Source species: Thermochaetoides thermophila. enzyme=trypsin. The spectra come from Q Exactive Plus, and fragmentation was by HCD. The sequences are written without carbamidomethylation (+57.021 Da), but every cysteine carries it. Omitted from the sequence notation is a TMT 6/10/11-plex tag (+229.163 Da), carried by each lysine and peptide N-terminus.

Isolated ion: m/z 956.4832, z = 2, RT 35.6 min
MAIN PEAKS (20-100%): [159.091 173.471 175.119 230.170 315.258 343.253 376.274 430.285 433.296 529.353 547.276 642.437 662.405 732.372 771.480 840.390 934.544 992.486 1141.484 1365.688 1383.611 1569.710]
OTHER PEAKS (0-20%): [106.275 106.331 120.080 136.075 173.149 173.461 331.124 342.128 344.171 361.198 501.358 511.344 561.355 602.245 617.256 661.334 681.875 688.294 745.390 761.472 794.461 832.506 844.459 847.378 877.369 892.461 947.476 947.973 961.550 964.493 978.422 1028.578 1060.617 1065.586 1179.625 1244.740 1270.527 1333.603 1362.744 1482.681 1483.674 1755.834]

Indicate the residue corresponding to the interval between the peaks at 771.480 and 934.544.
Measured gap 163.064 versus residue mass 163.063: a match to tyrosine (Y).

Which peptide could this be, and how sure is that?
ISVLEYMNADWWR - 99%

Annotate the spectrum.
175.12 is y1, 361.20 is y2, 547.28 is y3, 847.38 is y6, 978.42 is y7, 1141.48 is y8, 1270.53 is y9, 1383.61 is y10, 1482.68 is y11, 1569.71 is y12, 343.25 is b1, 430.29 is b2, 529.35 is b3, 642.44 is b4, 771.48 is b5, 934.54 is b6, 1065.59 is b7, 1179.63 is b8, 1365.69 is b10, 344.17 is y2-NH3, 511.34 is b3-H2O, 315.26 is a1, 501.36 is a3, 947.48 is p-H2O++, 947.97 is p-NH3++, 136.08 is imm Y, 159.09 is imm W, 230.17 is intact tag, 1483.67 is y11 13C

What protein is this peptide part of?
SH3 domain-containing protein (CTHT_0008030, G0RZY1, Chaetomium thermophilum), residues 99 to 111.

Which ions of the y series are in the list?
y1, y2, y3, y6, y7, y8, y9, y10, y11 and y12.